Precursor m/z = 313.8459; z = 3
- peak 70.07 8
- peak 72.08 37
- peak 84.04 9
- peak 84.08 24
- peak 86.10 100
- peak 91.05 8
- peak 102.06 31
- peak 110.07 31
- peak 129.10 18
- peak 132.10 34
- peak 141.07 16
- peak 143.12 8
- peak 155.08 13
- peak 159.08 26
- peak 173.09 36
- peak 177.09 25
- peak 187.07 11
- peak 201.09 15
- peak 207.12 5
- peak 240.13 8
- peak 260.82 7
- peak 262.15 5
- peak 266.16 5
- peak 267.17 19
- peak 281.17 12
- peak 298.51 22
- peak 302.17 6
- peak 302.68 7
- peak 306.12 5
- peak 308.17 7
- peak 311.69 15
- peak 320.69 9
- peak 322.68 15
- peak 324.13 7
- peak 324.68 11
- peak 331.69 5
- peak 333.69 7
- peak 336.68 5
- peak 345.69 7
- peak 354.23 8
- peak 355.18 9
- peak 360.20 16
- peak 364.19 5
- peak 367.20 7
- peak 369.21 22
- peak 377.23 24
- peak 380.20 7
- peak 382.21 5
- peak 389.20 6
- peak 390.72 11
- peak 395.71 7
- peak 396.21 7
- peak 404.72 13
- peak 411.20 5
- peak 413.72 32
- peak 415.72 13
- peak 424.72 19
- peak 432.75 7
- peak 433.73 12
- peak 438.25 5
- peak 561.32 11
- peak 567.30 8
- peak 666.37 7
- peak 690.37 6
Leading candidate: GEHKEKVL
Match confidence: 95%
Mods: none
Mass error: -2.8 ppm
Explained intensity: 43%
Backbone bonds with an ion: 4 of 7
Measured neutral mass: 938.516 Da
Matched peaks: 86.10 is immonium L/I; 72.08 is immonium V; 132.10 is y1; 102.06 is immonium E; 110.07 is immonium H; 159.08 is a2; 84.08 is immonium K-NH3; 377.23 is y6++; 404.72 is b7++; 187.07 is b2; 355.18 is b6++; 84.04 is immonium E-H2O; 308.17 is prec-NH3+++; 395.71 is b7-H2O++; 324.13 is b3; 396.21 is b7-NH3++; 432.75 is y7-H2O++; 306.12 is b3-H2O

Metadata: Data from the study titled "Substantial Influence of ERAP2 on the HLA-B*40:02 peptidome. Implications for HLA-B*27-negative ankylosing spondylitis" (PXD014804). The analysed material came from Homo sapiens. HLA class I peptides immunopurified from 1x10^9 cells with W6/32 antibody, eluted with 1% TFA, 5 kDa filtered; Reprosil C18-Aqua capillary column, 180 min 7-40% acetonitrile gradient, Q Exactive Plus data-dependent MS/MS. Conditions of this sample: strain: HMy2.C1R transfected with HLA-B*40:02; material: B lymphoblastoid cells; extract: HLA class I-bound peptides (W6/32 immunoaffinity, acid elution). Sample preparation did not include digestion with a protease. How were the ions fragmented? By HCD.